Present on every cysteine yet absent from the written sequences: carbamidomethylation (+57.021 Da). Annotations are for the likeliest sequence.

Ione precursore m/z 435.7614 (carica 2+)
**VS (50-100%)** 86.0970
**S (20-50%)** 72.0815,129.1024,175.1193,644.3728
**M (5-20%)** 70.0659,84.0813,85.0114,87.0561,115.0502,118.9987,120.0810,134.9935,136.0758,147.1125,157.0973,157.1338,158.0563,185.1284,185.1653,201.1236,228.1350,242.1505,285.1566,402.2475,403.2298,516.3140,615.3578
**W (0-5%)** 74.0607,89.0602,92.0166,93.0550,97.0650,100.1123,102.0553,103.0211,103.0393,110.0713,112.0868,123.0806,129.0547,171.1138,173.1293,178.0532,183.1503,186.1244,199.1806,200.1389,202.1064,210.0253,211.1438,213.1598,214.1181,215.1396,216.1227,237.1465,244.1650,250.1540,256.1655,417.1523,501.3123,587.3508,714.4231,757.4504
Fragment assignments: 72.0815 [immonium V], 86.0970 [immonium L/I], 87.0561 [immonium N], 112.0868 [immonium R-NH3], 129.1024 [a1], 157.0973 [b1], 175.1193 [y1], 185.1653 [internal VI-CO], 186.1244 [internal VN-CO], 200.1389 [internal IN-CO], 213.1598 [internal VI], 214.1181 [internal VN], 228.1350 [internal IN], 256.1655 [b2], 402.2475 [y3], 501.3123 [y4], 615.3578 [y5], 714.4231 [y6]
Best match: [Carbamyl]-LVNVINR (fairly confident)
PTMs: carbamylation on the N-terminus; Elemental formula: C37H67N13O11; Calculated mass: 869.5083 Da; Error: -0.1 ppm; Cleavages seen: 5 of 6; From protein: Adenylosuccinate lyase (ADE13, Q05911); Position in protein: 132-138; Organism: Saccharomyces cerevisiae; Order taken from the database: I5-N6

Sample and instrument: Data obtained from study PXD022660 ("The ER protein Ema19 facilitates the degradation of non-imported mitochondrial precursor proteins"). Species listed for the study: Chlamydomonas reinhardtii and Saccharomyces cerevisiae. Sample details: material: cell lysate; medium: full medium with 2% glucose; extract: GFP-Trap co-immunoprecipitation, on-bead tryptic digest. Digestion of the proteins employed trypsin. Instrument of acquisition: Q Exactive HF. Where isotope peaks gave a fragment's charge, it was converted to its singly charged m/z.